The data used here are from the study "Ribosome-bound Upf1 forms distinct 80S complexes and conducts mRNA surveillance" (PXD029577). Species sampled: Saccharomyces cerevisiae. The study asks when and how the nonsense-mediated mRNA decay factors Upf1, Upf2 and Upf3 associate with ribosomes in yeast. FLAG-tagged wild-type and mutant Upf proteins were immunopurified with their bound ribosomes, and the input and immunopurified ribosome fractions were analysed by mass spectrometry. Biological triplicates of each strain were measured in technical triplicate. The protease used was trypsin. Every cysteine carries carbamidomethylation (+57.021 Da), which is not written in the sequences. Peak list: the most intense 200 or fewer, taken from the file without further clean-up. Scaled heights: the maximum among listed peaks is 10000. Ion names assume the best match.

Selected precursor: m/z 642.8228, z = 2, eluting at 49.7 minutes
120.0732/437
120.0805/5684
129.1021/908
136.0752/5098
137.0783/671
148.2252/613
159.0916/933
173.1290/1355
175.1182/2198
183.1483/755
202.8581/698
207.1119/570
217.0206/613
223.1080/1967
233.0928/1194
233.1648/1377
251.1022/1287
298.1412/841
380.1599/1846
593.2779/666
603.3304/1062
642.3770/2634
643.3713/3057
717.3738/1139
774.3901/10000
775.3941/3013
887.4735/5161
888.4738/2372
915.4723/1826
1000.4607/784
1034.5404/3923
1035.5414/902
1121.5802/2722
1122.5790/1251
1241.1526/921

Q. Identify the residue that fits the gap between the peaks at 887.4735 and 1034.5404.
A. The step is 147.0669; phenylalanine (F) has residue mass 147.0684 and matches it.

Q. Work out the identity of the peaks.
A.
- 175.1182: y1
- 603.3304: y4
- 717.3738: y5
- 774.3901: y6
- 887.4735: y7
- 1034.5404: y8
- 1121.5802: y9
- 251.1022: b2
- 233.0928: b2-H2O
- 380.1599: b3-H2O
- 223.1080: a2
- 120.0805: Imm-F
- 136.0752: Imm-Y
- 159.0916: Imm-W
- 137.0783: Imm-Y 13C
- 775.3941: y6 13C
- 888.4738: y7 13C
- 1035.5414: y8 13C
- 1122.5790: y9 13C

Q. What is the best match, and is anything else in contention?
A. YSFLGNIWER
Conf.: firm, 99%